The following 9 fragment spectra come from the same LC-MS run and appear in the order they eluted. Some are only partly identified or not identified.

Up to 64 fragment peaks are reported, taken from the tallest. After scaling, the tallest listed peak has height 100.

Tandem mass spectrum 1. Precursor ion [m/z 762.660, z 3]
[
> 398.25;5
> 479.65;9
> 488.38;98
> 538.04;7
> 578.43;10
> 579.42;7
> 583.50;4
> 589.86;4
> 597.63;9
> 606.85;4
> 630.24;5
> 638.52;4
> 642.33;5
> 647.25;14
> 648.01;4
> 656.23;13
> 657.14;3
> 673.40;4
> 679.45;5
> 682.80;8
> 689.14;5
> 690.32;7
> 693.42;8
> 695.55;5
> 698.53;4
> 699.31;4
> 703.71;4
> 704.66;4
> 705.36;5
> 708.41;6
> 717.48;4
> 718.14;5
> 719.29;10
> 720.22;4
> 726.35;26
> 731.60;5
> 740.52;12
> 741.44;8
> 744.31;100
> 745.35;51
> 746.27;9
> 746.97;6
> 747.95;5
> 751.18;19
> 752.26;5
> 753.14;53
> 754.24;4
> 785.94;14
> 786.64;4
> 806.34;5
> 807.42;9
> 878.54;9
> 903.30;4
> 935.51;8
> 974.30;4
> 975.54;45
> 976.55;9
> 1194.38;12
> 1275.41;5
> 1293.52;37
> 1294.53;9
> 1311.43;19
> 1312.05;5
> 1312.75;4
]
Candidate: EGDDSNVNHEDVPANDQQFR
Conf.: probable, 90%
Assignments: 488.38 (y_8(2+)), 578.43 (y_4), 606.85 (b_11(2+)), 647.25 (b_12-H2O(2+)), 656.23 (b_12(2+)), 693.42 (y_5), 717.48 (b_7), 740.52 (b_14(2+)), 807.42 (y_6), 878.54 (y_7), 935.51 (y_16(2+)), 975.54 (y_8), 976.55 (y_8 iso1), 1293.52 (b_12-H2O), 1294.53 (b_12-H2O iso1)

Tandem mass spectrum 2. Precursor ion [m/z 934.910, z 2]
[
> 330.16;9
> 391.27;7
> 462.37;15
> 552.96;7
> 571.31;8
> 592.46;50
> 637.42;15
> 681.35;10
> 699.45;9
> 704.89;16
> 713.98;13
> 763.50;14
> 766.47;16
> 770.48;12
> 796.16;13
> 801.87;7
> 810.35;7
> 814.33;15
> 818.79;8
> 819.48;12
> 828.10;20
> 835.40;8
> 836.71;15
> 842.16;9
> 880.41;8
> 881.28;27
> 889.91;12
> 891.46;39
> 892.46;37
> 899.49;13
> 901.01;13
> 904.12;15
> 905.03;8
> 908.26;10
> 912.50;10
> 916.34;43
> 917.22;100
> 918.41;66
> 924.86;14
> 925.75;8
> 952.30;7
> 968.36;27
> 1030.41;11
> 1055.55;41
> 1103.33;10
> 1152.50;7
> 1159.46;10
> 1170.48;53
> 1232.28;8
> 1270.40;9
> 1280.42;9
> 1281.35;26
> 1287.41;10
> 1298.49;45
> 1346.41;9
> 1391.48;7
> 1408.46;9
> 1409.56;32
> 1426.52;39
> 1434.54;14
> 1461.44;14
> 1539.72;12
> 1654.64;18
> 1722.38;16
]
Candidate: TIDIQQDSSDENDNFK
Conf.: secure, 99%
Assignments: 330.16 (b_3), 391.27 (y_3-NH3), 571.31 (b_5), 637.42 (y_5), 681.35 (b_6-H2O), 699.45 (b_6), 704.89 (y_12-H2O(2+)), 713.98 (y_12(2+)), 766.47 (y_6), 770.48 (y_13(2+)), 796.16 (b_7-H2O), 814.33 (b_7), 818.79 (y_14-H2O(2+)), 828.10 (y_14(2+)), 881.28 (y_7), 968.36 (y_8), 1055.55 (y_9), 1103.33 (b_10), 1152.50 (y_10-H2O), 1170.48 (y_10), 1232.28 (b_11), 1280.42 (y_11-H2O), 1298.49 (y_11), 1346.41 (b_12), 1408.46 (y_12-H2O), 1409.56 (y_12-NH3), 1426.52 (y_12), 1461.44 (b_13), 1539.72 (y_13), 1654.64 (y_14)

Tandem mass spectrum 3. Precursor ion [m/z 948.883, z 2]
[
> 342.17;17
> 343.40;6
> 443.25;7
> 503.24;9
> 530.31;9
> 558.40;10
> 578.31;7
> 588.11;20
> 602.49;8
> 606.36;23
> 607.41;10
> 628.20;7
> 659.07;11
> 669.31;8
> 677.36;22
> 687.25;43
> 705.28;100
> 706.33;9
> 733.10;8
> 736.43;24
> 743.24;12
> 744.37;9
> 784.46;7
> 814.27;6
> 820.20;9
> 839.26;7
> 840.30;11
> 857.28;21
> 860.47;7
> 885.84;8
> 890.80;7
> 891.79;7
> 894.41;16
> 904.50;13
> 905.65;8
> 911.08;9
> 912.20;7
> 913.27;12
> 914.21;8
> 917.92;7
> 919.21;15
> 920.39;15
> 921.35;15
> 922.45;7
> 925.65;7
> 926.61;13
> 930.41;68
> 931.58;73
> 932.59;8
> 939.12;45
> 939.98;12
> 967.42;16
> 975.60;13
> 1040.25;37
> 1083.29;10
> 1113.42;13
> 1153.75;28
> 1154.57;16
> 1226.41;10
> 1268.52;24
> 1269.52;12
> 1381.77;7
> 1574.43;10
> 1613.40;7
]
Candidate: VIAC(+57.02)AIDNPEAC(+57.02)EMC(+57.02)SG
Conf.: probable, 90%
Assignments: 628.20 (b_6), 743.24 (y_6 or b_7), 814.27 (y_7), 839.26 (b_8-H2O), 840.30 (b_8-NH3), 857.28 (b_8), 1040.25 (y_9), 1083.29 (b_10), 1574.43 (b_14), 1613.40 (y_14)

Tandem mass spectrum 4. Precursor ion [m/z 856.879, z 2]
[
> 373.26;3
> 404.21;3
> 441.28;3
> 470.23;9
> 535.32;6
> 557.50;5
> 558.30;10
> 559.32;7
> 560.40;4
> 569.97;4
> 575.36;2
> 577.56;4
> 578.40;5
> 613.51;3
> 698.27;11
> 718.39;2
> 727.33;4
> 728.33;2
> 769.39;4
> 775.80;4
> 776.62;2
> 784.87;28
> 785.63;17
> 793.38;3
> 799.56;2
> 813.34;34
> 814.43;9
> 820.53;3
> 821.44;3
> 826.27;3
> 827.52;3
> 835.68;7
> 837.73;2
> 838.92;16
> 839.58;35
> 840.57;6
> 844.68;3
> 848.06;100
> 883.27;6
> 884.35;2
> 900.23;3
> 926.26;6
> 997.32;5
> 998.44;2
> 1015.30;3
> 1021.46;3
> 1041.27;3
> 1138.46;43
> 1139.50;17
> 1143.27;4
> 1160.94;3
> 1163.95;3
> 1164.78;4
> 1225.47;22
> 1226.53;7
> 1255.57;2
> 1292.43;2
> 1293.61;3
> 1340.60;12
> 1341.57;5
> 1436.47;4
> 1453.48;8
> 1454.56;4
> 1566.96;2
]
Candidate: QMIDSPDIDYMQEK
Conf.: secure, 99%
Assignments: 373.26 (b_3), 404.21 (y_3), 470.23 (b_4-H2O), 535.32 (y_4), 558.30 (b_5-NH3), 575.36 (b_5), 698.27 (y_5), 727.33 (y_12(2+)), 769.39 (b_7-H2O), 813.34 (y_6), 814.43 (y_6 iso1), 848.06 (precursor-H2O(2+)), 883.27 (b_8-NH3), 884.35 (b_8-NH3 iso1), 900.23 (b_8), 926.26 (y_7), 997.32 (b_9-H2O), 1015.30 (b_9), 1041.27 (y_8), 1138.46 (y_9), 1139.50 (y_9 iso1), 1225.47 (y_10), 1226.53 (y_10 iso1), 1292.43 (b_11-NH3), 1340.60 (y_11), 1341.57 (y_11 iso1), 1453.48 (y_12), 1454.56 (y_12 iso1)

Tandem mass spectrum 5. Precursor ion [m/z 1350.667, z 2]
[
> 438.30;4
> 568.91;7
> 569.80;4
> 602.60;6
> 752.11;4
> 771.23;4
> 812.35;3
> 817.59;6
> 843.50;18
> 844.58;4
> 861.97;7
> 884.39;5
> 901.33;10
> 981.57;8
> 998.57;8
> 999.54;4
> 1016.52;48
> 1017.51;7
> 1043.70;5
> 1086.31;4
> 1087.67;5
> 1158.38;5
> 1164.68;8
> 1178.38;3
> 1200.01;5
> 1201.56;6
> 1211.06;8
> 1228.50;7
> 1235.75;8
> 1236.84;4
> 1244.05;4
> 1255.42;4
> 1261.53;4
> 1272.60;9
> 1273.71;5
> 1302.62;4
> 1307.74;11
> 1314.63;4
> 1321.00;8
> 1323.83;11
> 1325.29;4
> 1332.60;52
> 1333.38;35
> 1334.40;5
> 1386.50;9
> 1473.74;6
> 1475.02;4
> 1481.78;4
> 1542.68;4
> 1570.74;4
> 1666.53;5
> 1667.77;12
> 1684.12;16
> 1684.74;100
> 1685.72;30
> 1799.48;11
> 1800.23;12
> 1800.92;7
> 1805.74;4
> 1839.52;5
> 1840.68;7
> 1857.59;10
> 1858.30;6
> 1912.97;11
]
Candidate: TGVTNISDLDPNSNNDTVQIQEVVK
Conf.: probable, 90%
Assignments: 771.23 (b_8-NH3), 843.50 (y_7), 844.58 (y_7 iso1), 884.39 (b_9-NH3), 901.33 (b_9), 998.57 (b_10-H2O), 1016.52 (b_10), 1017.51 (b_10 iso1), 1043.70 (y_9), 1158.38 (y_10), 1255.42 (y_11-NH3), 1272.60 (y_11), 1273.71 (y_11 iso1), 1314.63 (b_13), 1386.50 (y_12), 1473.74 (y_13), 1542.68 (b_15), 1570.74 (y_14-NH3), 1667.77 (y_15-NH3), 1684.74 (y_15), 1685.72 (y_15 iso1), 1840.68 (b_18-NH3), 1857.59 (b_18), 1912.97 (y_17)

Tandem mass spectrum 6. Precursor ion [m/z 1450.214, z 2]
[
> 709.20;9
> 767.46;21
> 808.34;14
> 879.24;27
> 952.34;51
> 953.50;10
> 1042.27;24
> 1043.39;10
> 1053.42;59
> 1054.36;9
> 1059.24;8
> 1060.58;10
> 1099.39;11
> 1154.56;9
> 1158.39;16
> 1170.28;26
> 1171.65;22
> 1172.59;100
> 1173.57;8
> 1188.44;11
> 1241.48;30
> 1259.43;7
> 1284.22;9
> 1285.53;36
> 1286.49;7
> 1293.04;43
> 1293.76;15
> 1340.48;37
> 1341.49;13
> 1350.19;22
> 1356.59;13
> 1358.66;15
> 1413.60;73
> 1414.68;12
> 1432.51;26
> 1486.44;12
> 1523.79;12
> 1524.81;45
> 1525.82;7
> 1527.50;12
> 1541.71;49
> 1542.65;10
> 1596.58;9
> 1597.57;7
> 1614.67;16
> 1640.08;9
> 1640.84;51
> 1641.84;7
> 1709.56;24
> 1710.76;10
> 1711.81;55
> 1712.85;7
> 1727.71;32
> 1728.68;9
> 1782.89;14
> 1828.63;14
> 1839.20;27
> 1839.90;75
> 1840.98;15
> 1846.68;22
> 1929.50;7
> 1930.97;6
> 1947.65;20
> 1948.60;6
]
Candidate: unknown

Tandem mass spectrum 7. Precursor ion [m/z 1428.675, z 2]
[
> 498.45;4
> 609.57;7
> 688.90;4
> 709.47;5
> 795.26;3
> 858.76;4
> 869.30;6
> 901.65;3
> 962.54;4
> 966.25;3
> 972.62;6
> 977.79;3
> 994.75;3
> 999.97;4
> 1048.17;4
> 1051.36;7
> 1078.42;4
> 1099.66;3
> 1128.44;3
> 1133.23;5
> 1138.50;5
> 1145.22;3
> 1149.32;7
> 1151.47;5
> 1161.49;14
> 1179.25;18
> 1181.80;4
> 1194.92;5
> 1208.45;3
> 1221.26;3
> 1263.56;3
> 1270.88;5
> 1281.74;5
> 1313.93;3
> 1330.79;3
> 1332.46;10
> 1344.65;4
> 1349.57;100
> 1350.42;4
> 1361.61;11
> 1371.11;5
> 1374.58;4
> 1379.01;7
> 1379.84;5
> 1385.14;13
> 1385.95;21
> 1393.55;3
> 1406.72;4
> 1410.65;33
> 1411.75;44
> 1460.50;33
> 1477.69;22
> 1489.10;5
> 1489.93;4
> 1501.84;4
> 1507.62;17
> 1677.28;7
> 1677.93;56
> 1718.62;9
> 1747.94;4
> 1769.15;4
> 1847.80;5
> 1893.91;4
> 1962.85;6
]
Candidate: DLC(+57.02)SITGFDGISLQPNSGAQGEYTGLR
Conf.: probable, 90%
Assignments: 795.26 (y_7), 1051.36 (y_10), 1138.50 (y_11), 1151.47 (a_11), 1161.49 (b_11-H2O), 1179.25 (b_11), 1332.46 (y_13-NH3), 1349.57 (y_13), 1350.42 (y_13 iso1), 1361.61 (b_13-H2O), 1371.11 (y_26(2+)), 1460.50 (y_14-NH3), 1477.69 (y_14), 1507.62 (b_14), 1677.93 (y_16), 1718.62 (b_16), 1847.80 (y_18), 1962.85 (y_19)

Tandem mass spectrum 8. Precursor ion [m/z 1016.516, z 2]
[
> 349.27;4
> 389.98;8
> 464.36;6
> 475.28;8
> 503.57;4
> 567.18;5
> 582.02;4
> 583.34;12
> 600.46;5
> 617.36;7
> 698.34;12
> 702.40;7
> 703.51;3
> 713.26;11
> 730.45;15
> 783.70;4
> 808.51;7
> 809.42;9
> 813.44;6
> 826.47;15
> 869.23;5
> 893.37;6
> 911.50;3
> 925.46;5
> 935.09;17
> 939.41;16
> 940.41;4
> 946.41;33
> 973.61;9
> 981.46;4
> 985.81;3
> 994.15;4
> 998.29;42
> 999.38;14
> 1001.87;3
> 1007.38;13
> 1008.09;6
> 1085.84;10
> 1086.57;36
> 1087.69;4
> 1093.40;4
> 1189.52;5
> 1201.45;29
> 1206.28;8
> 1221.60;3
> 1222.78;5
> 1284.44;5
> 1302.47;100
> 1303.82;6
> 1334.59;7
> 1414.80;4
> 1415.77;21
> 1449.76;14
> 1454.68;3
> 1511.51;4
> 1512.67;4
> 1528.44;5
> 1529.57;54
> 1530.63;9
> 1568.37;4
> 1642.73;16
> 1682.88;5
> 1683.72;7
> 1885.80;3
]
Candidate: unidentified

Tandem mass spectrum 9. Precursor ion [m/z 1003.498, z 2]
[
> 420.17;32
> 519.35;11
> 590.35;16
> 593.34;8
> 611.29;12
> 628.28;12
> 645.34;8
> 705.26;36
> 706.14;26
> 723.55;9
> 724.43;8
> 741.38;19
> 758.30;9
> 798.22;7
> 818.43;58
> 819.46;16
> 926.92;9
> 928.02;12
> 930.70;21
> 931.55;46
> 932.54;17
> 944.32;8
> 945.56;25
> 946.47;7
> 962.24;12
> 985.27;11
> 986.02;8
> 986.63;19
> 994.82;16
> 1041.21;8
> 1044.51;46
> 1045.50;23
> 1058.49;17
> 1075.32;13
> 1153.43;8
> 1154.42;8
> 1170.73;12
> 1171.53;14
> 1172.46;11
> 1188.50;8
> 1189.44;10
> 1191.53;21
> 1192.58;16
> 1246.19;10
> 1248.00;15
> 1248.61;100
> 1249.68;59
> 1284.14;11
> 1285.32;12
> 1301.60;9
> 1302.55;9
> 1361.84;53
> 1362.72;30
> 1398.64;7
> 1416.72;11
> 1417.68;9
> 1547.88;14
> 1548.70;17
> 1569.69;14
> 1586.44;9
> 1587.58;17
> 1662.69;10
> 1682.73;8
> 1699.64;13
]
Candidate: NNDDGELGFLILDAVLC(+57.02)K
Conf.: secure, 99%
Assignments: 420.17 (y_3), 519.35 (y_4), 590.35 (y_5), 628.28 (b_6-NH3), 645.34 (b_6), 705.26 (y_6), 741.38 (b_7-NH3), 758.30 (b_7), 798.22 (b_8-NH3), 818.43 (y_7), 819.46 (y_7 iso1), 931.55 (y_8), 932.54 (y_8 iso1), 944.32 (b_9-H2O), 962.24 (b_9), 1044.51 (y_9), 1045.50 (y_9 iso1), 1058.49 (b_10-NH3), 1075.32 (b_10), 1171.53 (b_11-NH3), 1172.46 (b_11-NH3 iso1), 1188.50 (b_11), 1191.53 (y_10), 1192.58 (y_10 iso1), 1248.61 (y_11), 1249.68 (y_11 iso1), 1301.60 (b_12), 1302.55 (b_12 iso1), 1361.84 (y_12), 1362.72 (y_12 iso1), 1398.64 (b_13-H2O), 1416.72 (b_13), 1417.68 (b_13 iso1), 1547.88 (y_14), 1569.69 (b_15-NH3), 1662.69 (y_15), 1682.73 (b_16-NH3), 1699.64 (b_16)

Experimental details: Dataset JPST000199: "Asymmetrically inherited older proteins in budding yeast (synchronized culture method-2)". The origin of the sample is Saccharomyces cerevisiae. Sample conditions: run type: fraction series; material: daughter cells; time: one synchronized cell cycle from virgin G1 cells; fraction: 1. Digestion of the proteins employed trypsin. The spectra were recorded on LTQ Orbitrap. Fragment m/z values are accurate only to about 0.5.